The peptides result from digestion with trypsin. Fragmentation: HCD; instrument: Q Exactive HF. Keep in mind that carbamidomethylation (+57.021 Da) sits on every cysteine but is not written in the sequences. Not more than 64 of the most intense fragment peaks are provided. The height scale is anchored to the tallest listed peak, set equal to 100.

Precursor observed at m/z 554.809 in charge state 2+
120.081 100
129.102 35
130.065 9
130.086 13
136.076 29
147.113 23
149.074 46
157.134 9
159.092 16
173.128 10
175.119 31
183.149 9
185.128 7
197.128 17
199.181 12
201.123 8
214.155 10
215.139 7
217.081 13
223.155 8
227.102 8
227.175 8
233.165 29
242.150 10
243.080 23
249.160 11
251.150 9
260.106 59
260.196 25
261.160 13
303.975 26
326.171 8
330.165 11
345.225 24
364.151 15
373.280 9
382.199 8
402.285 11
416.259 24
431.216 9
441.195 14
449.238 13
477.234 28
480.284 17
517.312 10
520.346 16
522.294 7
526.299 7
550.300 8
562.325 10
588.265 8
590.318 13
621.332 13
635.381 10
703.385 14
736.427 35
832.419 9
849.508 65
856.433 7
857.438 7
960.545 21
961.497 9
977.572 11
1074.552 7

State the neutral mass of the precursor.
That works out to 1107.603 Da: (m/z − 1.00728) × 2.

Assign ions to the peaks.
120.081 = imm(F); 129.102 = y1-H2O; 130.086 = y1-NH3; 147.113 = y1; 197.128 = internal LT-H2O; 199.181 = internal IL-CO; 214.155 = internal QL-CO; 215.139 = internal LT; 217.081 = internal TD; 227.175 = internal IL; 233.165 = internal FI-CO; 242.150 = internal QL; 243.080 = b2-NH3; 260.106 = b2; 260.196 = y2; 261.160 = internal FI; 330.165 = internal LTD; 364.151 = internal TDF; 373.280 = y3; 416.259 = y7-H2O++; 477.234 = internal LTDF; 480.284 = y8-H2O++; 520.346 = y4; 635.381 = y5; 736.427 = y6; 849.508 = y7; 960.545 = y8-NH3; 977.572 = y8

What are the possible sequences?
MQLTDFILK, 99%

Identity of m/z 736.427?
m/z 736.427 is labelled y6, which refers to the last 6 residues (TDFILK), charge 1+.

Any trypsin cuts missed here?
It has none.

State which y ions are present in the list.
y1, y2, y3, y4, y5, y6, y7 and y8.

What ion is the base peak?
The identity of the m/z 120.081 peak is imm(F): the immonium ion of phenylalanine.